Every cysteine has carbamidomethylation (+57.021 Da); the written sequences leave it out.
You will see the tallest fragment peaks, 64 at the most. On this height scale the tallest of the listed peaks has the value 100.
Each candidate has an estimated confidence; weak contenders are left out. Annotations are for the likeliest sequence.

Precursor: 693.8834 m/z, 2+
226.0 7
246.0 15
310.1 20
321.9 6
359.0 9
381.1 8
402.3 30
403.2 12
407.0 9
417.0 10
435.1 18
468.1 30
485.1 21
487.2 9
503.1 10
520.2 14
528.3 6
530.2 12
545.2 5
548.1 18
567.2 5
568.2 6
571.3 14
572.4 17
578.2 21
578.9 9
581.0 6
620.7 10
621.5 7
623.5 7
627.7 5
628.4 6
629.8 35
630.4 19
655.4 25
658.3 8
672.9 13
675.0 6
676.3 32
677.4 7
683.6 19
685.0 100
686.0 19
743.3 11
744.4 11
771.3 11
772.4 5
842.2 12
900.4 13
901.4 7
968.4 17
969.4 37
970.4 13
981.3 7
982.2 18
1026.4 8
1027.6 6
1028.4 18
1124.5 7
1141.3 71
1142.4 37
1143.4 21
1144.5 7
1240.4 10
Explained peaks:
ion	m/z
y2	246.0
y5	545.2
y9	900.4
y10	1028.4
y11++	572.4
y12++	629.8
b3	359.0
b4	487.2
b8	842.2
b10	1026.4
b11	1141.3
b11++	571.3
b12	1240.4
y5-NH3	528.3
b2-H2O	226.0
b11-NH3	1124.5
b12++ or y12-H2O++	620.7
prec-H2O++	685.0
y9 isotope	901.4
b10 isotope	1027.6
b11 isotope	1142.4
Best hit: KDDKGNAIALDVK
Chance of being right: 0.99
Lower-ranked matches: none
Modifications: none | Chemical formula: C59H103N17O21 | Monoisotopic mass: 1385.7514 Da | Error: +0.6 ppm | Explained intensity: 41% | Bonds covered: 8 of 12 | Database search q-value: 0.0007 | Observed mass: 1385.752 Da | Residues the ladder does not order: G5-I8, A9-L10

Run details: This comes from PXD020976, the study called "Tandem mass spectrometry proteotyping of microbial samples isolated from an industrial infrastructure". Microbial isolates from water of two industrial radionuclide storage pools were cultured and identified by tandem mass spectrometry proteotyping (phylopeptidomics). Each isolate proteome was analysed to determine its taxonomy, with no experimental comparison between conditions. Digestion was done with trypsin. Which instrument? LTQ Orbitrap. Expect fragment mass errors of up to 0.5 m/z.